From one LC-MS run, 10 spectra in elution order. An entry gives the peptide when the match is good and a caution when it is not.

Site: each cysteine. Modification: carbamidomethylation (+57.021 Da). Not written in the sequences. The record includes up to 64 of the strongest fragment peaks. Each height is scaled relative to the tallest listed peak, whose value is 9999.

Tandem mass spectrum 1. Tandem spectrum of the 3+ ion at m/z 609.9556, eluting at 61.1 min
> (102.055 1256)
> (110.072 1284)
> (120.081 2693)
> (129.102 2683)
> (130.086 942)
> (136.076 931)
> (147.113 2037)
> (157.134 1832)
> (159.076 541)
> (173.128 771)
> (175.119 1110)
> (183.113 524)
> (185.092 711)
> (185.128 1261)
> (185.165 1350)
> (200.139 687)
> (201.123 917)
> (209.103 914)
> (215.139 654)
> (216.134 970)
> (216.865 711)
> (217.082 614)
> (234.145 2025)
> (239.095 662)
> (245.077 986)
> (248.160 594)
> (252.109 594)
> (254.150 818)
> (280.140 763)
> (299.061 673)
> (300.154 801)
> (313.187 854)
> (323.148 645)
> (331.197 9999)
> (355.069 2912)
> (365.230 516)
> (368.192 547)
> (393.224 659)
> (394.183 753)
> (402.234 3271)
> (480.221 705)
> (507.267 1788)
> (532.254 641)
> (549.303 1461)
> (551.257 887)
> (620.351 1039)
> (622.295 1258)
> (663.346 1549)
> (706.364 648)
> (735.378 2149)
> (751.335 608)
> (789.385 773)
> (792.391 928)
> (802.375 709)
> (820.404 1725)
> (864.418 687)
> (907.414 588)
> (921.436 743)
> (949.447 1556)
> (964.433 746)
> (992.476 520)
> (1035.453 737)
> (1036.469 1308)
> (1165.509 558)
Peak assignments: -
Rank 1: unassigned

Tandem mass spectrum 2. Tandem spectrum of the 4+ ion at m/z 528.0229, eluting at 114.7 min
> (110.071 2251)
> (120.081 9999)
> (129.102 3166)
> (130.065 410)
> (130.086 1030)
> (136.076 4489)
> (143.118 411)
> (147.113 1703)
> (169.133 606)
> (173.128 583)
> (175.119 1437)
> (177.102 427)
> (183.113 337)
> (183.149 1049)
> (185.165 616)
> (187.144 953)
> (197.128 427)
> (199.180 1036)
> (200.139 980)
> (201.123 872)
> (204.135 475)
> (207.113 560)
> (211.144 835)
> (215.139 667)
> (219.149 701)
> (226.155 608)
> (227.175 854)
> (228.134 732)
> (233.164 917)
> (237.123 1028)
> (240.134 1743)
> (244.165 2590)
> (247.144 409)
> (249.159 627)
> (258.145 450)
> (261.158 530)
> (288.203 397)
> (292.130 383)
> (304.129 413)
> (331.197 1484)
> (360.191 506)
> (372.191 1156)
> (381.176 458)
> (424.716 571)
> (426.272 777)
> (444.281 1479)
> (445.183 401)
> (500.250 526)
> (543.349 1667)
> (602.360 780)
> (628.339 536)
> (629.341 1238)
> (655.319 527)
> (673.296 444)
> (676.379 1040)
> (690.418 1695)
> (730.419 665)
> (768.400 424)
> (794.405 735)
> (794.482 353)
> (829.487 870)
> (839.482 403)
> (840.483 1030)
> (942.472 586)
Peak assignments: 147.113: y1, 244.165: y2, 331.197: y3, 444.281: y4, 543.349: y5, 690.418: y6, 258.145: b2, 129.102: y1-H2O, 130.086: y1-NH3, 226.155: y2-H2O, 426.272: y4-H2O, 240.134: b2-H2O, 120.081: imm. F
Rank 1: EKPKGDGAM[Oxidation]IN[Deamidated]GGFFVLSPK (prob. 90%)
Mods: oxidation on M9 and deamidation on N11 | Bonds covered: 7 of 19 | Residues the ladder does not order: E1-K2, P3-F14

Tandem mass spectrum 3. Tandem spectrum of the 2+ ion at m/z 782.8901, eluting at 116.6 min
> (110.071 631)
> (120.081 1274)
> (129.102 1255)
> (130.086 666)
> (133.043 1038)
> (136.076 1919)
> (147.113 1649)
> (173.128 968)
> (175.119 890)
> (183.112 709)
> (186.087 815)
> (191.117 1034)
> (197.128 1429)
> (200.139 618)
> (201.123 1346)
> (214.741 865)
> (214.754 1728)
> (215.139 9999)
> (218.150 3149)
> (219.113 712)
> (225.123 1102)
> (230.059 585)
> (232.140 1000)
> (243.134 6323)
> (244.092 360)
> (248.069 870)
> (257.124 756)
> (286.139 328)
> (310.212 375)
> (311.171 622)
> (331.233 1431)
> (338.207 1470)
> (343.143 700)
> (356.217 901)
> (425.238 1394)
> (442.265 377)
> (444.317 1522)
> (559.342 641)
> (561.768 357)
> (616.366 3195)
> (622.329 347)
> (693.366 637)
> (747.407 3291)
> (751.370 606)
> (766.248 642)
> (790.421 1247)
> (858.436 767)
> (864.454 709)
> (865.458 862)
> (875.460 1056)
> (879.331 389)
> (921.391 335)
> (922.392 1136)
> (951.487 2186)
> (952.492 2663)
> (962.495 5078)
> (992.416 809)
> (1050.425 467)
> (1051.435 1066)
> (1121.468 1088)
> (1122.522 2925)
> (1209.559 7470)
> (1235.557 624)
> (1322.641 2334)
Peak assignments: 147.113: y1, 218.150: y2, 331.233: y3, 444.317: y4, 559.342: y5, 616.366: y6, 747.407: y7, 875.460: y8, 962.495: y9, 1122.522: y10, 561.768: y10 2+, 1209.559: y11, 1322.641: y12, 243.134: b2, 356.217: b3, 1121.468: b10, 129.102: y1-H2O, 130.086: y1-NH3, 200.139: y2-H2O, 201.123: y2-NH3, 858.436: y8-NH3, 225.123: b2-H2O, 338.207: b3-H2O, 425.238: b4-H2O, 215.139: a2, 230.059: internal SC-H2O, 248.069: internal SC, 286.139: internal GDI, 133.043: imm. C(cam)
Rank 1: E[Methyl]VLSCSQMGDIIAK (prob. 90%)
Mods: methylation on E1 | Bonds covered: 12 of 13 | Residues the ladder does not order: E1-V2

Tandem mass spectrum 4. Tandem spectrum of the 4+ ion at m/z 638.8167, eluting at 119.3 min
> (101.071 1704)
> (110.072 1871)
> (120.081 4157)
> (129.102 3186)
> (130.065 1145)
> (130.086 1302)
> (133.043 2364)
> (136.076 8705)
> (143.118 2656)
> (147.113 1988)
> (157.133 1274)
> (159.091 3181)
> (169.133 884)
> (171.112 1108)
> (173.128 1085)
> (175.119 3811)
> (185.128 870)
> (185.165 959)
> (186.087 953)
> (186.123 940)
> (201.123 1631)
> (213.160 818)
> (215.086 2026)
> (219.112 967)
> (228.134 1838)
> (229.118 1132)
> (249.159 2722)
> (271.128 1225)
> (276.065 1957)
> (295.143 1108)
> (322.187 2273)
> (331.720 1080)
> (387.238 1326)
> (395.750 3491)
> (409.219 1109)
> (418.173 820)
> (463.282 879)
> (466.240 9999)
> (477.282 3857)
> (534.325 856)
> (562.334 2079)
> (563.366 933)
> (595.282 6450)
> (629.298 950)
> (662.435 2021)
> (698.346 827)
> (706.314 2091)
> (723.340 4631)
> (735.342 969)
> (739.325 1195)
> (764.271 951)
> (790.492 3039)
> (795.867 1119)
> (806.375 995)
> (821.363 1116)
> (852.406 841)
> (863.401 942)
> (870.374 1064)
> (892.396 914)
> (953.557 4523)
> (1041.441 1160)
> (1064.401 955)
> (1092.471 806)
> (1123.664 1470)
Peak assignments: 175.119: y1, 409.219: y3, 466.240: y4, 595.282: y5, 723.340: y6, 870.374: y7, 1041.441: y9, 322.187: b3, 1123.664: b9, 562.334: b9 2+, 706.314: y6-NH3, 806.375: y7-CH4SO, 1092.471: y10-CH4SO, 101.071: imm. Q, 110.072: imm. H, 120.081: imm. F, 133.043: imm. C(cam), 136.076: imm. Y
Rank 1: LHALVR[Methyl]YLE[Methyl]ICDGNM[Oxidation]QEGSFR (prob. 35%)

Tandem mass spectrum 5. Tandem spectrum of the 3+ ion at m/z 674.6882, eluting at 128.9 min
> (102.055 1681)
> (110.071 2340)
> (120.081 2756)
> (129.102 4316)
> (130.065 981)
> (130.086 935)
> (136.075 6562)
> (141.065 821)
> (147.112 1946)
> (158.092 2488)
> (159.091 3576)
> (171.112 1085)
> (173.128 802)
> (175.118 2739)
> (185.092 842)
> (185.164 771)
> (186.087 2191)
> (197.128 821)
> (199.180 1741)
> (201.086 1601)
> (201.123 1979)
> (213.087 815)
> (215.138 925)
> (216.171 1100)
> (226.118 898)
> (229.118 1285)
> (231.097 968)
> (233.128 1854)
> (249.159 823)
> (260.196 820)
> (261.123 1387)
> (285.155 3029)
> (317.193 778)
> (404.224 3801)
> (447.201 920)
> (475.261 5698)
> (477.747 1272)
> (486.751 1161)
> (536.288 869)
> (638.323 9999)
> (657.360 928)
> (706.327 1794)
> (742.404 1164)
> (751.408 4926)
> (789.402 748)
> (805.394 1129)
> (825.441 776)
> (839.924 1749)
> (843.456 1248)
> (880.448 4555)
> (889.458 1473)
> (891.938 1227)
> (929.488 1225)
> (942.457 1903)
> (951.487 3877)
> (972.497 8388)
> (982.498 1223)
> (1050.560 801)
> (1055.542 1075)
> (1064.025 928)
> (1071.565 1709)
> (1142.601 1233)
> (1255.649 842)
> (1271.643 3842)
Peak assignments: -
Rank 1: not identified

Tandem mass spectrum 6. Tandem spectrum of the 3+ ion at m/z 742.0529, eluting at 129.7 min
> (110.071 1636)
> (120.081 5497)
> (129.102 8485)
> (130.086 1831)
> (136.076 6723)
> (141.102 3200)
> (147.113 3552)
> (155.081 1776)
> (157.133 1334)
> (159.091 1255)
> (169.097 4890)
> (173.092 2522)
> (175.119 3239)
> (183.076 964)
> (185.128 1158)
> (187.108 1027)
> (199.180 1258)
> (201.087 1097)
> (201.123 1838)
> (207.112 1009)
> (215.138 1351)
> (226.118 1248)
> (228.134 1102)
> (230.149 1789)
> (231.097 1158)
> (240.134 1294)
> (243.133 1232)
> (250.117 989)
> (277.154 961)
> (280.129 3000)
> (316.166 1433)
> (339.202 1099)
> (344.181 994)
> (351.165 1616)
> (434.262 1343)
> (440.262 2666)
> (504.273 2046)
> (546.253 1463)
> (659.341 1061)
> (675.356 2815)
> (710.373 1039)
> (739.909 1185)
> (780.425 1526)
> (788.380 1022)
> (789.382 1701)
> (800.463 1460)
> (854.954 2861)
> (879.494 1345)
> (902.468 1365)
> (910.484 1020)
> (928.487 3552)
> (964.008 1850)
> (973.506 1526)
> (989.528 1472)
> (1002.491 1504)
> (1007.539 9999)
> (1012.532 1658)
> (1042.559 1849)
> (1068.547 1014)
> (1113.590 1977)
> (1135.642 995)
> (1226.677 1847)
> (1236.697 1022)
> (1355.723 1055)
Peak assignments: -
Rank 1: not identified

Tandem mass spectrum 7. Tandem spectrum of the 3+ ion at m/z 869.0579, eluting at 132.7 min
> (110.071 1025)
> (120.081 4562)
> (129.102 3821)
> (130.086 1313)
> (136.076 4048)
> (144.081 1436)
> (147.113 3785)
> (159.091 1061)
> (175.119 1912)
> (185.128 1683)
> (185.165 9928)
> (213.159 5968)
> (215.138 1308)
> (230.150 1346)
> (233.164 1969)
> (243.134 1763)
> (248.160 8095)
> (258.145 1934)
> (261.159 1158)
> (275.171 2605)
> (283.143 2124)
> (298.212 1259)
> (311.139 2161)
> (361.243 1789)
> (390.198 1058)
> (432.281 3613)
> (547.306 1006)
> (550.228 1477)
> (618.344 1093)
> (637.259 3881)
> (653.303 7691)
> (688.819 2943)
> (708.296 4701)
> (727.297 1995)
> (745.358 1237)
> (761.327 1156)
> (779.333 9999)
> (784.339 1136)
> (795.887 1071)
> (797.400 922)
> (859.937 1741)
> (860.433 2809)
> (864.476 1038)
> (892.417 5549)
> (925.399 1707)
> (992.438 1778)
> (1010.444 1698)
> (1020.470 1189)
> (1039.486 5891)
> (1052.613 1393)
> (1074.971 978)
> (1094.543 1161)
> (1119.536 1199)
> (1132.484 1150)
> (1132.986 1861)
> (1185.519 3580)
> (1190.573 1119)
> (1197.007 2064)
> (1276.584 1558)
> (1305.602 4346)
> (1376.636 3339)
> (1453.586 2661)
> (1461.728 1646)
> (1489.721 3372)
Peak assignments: 147.113: y1, 275.171: y2, 390.198: y3, 550.228: y4, 311.139: y5 2+, 925.399: y16 2+, 1074.971: y19 2+, 1132.484: y20 2+, 1197.007: y21 2+, 213.159: b2, 129.102: y1-H2O, 130.086: y1-NH3, 258.145: y2-NH3, 185.165: a2, 120.081: imm. F, 1132.986: y20 2+ isotope
Rank 1: VLEDEGLETSEENIFIAAACDQK, carrying an aluminium ion in place of three protons (+23.958 Da) at an undetermined site (prob. 40%)

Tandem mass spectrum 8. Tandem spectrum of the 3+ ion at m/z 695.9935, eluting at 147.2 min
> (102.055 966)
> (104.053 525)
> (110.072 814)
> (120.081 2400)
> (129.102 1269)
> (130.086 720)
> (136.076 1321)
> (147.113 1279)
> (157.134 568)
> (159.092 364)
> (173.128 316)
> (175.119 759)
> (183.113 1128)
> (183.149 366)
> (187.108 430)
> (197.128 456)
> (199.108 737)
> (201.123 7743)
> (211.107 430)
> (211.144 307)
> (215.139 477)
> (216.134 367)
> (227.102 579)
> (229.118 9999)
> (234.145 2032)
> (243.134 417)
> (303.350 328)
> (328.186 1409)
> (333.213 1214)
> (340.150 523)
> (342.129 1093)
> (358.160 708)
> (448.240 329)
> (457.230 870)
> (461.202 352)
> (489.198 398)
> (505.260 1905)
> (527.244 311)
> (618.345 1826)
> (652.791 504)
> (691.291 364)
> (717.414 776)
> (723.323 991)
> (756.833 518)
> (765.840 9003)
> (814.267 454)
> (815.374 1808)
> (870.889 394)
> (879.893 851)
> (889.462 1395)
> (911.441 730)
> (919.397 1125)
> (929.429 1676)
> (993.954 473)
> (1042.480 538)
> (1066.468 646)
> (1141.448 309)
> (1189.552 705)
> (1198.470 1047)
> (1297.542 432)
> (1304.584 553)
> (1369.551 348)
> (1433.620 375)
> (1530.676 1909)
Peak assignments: 147.113: y1, 1189.552: y11, 1304.584: y12, 652.791: y12 2+, 1433.620: y13, 1530.676: y14, 765.840: y14 2+, 815.374: y15 2+, 879.893: y16 2+, 929.429: y17 2+, 993.954: y18 2+, 229.118: b2, 328.186: b3, 457.230: b4, 129.102: y1-H2O, 130.086: y1-NH3, 756.833: y14-H2O 2+, 870.889: y16-H2O 2+, 211.107: b2-H2O, 1042.480: b9-H2O, 201.123: a2, 197.128: internal VP, 199.108: internal PE-CO, 227.102: internal PE, 340.150: internal EVE-H2O, 342.129: internal PED, 358.160: internal EVE, 102.055: imm. E, 104.053: imm. M, 136.076: imm. Y
Rank 1: VEVEVPEDYMGDVIGDVAK plus a sodium ion in place of a proton (+21.982 Da), site not determined (prob. 90%)

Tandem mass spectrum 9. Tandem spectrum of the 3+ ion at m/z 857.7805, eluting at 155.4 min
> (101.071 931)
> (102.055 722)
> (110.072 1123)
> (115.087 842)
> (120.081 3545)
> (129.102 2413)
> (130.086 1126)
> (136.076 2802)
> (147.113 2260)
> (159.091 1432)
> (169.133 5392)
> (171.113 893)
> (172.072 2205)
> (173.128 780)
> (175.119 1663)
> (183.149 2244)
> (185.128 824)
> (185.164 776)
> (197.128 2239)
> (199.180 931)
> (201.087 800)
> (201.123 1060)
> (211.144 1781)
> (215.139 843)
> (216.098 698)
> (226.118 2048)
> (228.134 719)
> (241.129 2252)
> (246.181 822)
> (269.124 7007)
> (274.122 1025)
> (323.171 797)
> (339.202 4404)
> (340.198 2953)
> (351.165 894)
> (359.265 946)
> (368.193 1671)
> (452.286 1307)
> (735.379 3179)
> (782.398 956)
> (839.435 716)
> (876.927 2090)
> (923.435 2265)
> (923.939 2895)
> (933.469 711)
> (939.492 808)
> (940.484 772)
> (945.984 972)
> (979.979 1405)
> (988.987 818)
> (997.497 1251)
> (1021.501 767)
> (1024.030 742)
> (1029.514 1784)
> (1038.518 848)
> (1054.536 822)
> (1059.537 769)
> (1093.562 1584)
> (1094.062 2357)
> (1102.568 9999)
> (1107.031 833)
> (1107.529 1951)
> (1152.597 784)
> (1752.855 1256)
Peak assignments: 147.113: y1, 246.181: y2, 359.265: y3, 1752.855: y16, 876.927: y16 2+, 933.469: y17 2+, 997.497: y18 2+, 1102.568: y20 2+, 172.072: b2, 269.124: b3, 368.193: b4, 129.102: y1-H2O, 130.086: y1-NH3, 988.987: y18-NH3 2+, 1093.562: y20-H2O 2+, 1094.062: y20-NH3 2+, 351.165: b4-NH3, 241.129: a3, 340.198: a4, 339.202: internal PIQ, 452.286: internal PIQL, 101.071: imm. Q, 102.055: imm. E, 120.081: imm. F
Rank 1: GNPVPIQLPIGAEENFQGVVDLVK plus a potassium ion in place of a proton (+37.956 Da), site not determined (prob. 40%)

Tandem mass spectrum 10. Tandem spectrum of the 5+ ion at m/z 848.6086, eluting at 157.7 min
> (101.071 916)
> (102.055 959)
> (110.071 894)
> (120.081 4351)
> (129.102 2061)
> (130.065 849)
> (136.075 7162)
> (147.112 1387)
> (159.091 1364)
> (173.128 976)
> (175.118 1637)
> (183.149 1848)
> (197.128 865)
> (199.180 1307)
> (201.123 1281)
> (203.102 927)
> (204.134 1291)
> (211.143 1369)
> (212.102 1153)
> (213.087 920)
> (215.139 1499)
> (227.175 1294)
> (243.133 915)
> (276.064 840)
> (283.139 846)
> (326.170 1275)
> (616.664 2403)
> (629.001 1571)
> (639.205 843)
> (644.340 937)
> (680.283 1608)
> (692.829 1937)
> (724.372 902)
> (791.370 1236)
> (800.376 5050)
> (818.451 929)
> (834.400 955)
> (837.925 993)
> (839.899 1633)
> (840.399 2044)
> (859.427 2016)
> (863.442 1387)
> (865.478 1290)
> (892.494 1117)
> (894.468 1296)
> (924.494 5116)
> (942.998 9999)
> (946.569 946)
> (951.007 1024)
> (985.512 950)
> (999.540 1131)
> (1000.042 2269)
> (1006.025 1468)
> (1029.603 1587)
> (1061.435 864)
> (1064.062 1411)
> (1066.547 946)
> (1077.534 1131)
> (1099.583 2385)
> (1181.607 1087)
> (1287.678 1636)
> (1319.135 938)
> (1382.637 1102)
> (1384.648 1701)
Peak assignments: 175.118: y1, 859.427: y8, 894.468: y16 2+, 942.998: y17 2+, 629.001: y17 3+, 1064.062: y19 2+, 1099.583: y20 2+, 1061.435: b9, 680.283: b12-H2O 2+, 326.170: internal VPE, 101.071: imm. Q, 102.055: imm. E, 110.071: imm. H, 120.081: imm. F, 136.075: imm. Y
Rank 1: FTTSHPNEM[Oxidation]TQSLIDCYAE[Methyl]VPELVSHLHLPIQSGSDR (prob. 30%)

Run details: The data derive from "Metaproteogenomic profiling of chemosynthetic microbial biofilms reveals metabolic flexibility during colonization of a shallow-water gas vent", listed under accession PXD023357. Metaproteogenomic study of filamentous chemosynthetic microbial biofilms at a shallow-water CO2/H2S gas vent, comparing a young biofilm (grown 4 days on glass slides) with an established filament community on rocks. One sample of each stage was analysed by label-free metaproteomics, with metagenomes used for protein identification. Conditions of this sample: organism: microbial mat metagenome (Epsilon- and Gammaproteobacteria); material: filamentous microbial biofilm; setting: shallow-water marine gas vent, about 3 m depth; extract: total protein, Laemmli buffer and urea, in-gel trypsin digest; method: label-free nanoLC-MS/MS, C18, Q Exactive HF, data-dependent acquisition. Enzyme used for proteolysis: trypsin.